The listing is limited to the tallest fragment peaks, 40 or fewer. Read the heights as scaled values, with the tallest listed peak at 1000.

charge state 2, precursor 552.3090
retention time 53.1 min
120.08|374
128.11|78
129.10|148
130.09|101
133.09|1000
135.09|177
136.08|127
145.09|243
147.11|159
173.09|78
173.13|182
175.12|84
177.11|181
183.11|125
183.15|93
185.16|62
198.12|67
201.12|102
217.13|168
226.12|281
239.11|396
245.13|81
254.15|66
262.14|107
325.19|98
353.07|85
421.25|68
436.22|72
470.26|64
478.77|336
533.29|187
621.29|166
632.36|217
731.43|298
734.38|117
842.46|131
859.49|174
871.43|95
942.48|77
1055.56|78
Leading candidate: FPQVVSALDK (confident)
Formula: C51H82N12O15 | Monoisotopic mass: 1102.6023 Da | Cleavages seen: 7 of 9 | From protein: Ephrin type-B receptor 4 (EPHB4, P54760) | Residues whose order the peaks leave open: S6-L8
Fragment annotation:
120.08|374 (Imm-F)
128.11|78 (none)
129.10|148 (y1-H2O)
130.09|101 (y1-NH3)
133.09|1000 (none)
135.09|177 (none)
136.08|127 (none)
145.09|243 (none)
147.11|159 (y1)
173.09|78 (none)
173.13|182 (none)
175.12|84 (none)
177.11|181 (none)
183.11|125 (none)
183.15|93 (none)
185.16|62 (none)
198.12|67 (none)
201.12|102 (none)
217.13|168 (a2)
226.12|281 (none)
239.11|396 (none)
245.13|81 (b2)
254.15|66 (none)
262.14|107 (y2)
325.19|98 (int PQV)
353.07|85 (none)
421.25|68 (y8-H2O^2)
436.22|72 (none)
470.26|64 (y9-NH3^2)
478.77|336 (y9^2)
533.29|187 (y5)
621.29|166 (none)
632.36|217 (y6)
731.43|298 (y7)
734.38|117 (none)
842.46|131 (none)
859.49|174 (y8)
871.43|95 (none)
942.48|77 (none)
1055.56|78 (none)
Likely interfering peptide: VTAEVVLAHLGGGSTSR/3 at m/z 551.97, with 175.12 y1; 201.12 b2; 621.29 y7; 734.38 y8; 871.43 y9; 942.48 y10; 1055.56 y11

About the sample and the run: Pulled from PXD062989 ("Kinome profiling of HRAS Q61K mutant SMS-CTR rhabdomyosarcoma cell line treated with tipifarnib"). The sample analysed here came from Homo sapiens. The sample: strain: SMS-CTR; material: rhabdomyosarcoma cell line; genotype: HRAS Q61K mutant; extract: multiplexed kinase inhibitor bead enrichment. The proteins had been digested by trypsin. Spectra from Q Exactive HF, fragmentation method HCD.